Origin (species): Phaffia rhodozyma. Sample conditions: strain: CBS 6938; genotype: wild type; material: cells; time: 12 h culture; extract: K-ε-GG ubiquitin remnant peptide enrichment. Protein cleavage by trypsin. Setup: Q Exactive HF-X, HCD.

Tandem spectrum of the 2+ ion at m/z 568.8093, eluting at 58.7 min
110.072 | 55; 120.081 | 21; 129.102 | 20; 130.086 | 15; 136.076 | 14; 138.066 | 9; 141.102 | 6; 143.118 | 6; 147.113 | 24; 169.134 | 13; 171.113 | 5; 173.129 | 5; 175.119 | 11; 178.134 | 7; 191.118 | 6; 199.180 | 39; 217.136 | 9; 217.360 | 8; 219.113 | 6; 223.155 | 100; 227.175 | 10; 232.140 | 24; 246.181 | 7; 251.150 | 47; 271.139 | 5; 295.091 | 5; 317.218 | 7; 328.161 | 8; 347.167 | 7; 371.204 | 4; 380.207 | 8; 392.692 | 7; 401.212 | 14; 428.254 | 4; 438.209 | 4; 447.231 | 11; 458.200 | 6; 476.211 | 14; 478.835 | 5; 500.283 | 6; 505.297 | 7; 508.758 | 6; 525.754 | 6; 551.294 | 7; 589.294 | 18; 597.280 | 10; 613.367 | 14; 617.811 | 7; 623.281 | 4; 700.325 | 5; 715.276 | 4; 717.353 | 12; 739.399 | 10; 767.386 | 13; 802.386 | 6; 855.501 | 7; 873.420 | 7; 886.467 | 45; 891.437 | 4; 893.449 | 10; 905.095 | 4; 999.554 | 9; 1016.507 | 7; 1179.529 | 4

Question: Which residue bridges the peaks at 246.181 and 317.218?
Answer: Delta = 71.037; match: alanine (A) (residue mass 71.037).

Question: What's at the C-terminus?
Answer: Lysine, written K.

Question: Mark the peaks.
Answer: immonium H (110.07); immonium F (120.08); y1-H2O (129.10); y1-NH3 (130.09); internal AV-CO (143.12); y1 (147.11); internal AV (171.11); a2 (223.16); y2 (246.18); b2 (251.15); y3 (317.22); b3-H2O (380.21); y9 2+ (500.28); y5 (505.30); y7 (739.40); b7-H2O (802.39); b8-H2O (873.42); y8 (886.47); b8 (891.44); y9 (999.55)

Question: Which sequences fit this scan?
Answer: HIFSFSTAVK
Confidence in the match: 99%
Other possibilities: none close

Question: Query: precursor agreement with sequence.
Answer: The m/z calculates to 568.8086, so the error is +1.3 ppm.

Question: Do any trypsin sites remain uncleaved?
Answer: None present.